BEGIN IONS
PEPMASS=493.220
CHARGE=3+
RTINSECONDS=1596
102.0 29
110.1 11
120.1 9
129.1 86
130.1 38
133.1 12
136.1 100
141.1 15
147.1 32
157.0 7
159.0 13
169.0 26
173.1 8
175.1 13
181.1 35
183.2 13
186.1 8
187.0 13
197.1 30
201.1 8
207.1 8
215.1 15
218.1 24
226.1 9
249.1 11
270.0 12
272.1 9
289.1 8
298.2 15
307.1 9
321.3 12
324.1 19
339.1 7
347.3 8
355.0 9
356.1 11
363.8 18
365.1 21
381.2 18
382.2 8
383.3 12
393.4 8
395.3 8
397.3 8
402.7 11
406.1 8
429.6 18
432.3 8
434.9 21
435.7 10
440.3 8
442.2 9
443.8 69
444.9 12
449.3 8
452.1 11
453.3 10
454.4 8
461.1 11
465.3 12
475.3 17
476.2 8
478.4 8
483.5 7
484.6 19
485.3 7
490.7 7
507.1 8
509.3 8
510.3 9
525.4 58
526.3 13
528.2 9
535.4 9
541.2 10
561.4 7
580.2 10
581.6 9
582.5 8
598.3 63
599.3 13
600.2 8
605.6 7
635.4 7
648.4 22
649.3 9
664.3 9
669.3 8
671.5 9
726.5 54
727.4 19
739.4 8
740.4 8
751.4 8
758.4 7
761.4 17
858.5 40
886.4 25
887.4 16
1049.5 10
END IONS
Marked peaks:
y1: 147.1
y2: 218.1
y3: 381.2
y4: 541.2
y5: 598.3
y6: 726.5
y6²⁺: 363.8
y7: 886.4
y7²⁺: 443.8
y8: 1049.5
y8²⁺: 525.4
b2: 187.0
y1-H2O: 129.1
y2-NH3: 201.1
y5-H2O: 580.2
a1: 102.0
Imm-Y: 136.1
y5 13C: 599.3
y6 13C: 727.4
y7 13C: 887.4
ID: EGEIYC[+57.0215]KGC[+57.0215]YAK
P(correct): 99%
Monoisotopic mass: 1476.6377 Da
Precursor neutral mass: 1476.638 Da
Residues the ladder does not order: E1-G2, E3-I4

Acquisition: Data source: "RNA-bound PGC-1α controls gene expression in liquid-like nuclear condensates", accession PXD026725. The sample material stems from Mus musculus. The protein sample was treated with trypsin for digestion. Fragment masses are of low resolution, good to about 0.5 m/z.